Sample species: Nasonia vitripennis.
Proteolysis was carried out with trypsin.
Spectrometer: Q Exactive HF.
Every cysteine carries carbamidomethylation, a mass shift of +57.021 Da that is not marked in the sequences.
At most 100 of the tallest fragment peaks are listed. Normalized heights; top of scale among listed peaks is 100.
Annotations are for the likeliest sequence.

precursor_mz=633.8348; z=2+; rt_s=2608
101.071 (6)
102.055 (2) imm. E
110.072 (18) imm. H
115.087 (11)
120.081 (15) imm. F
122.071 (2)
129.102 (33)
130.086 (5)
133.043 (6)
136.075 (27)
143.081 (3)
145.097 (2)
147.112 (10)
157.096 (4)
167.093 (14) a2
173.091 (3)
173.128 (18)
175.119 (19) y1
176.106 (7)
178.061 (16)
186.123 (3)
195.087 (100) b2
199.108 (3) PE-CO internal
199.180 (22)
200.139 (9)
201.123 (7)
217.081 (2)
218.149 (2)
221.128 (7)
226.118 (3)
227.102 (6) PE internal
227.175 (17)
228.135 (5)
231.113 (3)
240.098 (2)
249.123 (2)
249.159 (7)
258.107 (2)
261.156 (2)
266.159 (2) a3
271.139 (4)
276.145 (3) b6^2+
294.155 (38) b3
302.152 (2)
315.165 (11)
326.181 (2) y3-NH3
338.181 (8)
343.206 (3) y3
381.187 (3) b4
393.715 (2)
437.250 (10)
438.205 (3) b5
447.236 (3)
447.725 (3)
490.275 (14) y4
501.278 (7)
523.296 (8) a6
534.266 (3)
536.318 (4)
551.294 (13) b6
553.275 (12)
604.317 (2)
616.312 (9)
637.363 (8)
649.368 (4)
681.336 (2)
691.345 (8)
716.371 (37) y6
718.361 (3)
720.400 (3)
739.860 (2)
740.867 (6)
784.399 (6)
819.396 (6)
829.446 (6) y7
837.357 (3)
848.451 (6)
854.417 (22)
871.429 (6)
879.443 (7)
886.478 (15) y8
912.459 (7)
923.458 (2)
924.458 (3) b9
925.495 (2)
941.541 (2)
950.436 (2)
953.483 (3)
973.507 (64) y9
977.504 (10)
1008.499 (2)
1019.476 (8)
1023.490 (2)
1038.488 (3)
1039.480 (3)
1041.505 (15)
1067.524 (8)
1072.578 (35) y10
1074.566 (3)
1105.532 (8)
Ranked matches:
#1 GHVSGLPEFPAR | very strong, 99%
Modifications: none
Molecular formula: C57H87N17O16
Calculated mass: 1265.6517 Da
Backbone bonds with an ion: 8 of 11
Source protein: Uncharacterized protein (A0A7M7Q3P4)
Residues: 895-906
Precursor neutral mass: 1265.655 Da
Looks chimeric with: ILEQM[+15.9949]TVVYR (2+, m/z 634.34): 227.175 -> b2, 338.181 -> y2, 437.250 -> y3, 536.318 -> y4, 637.363 -> y5, 784.399 -> y6, 912.459 -> y7, 1041.505 -> y8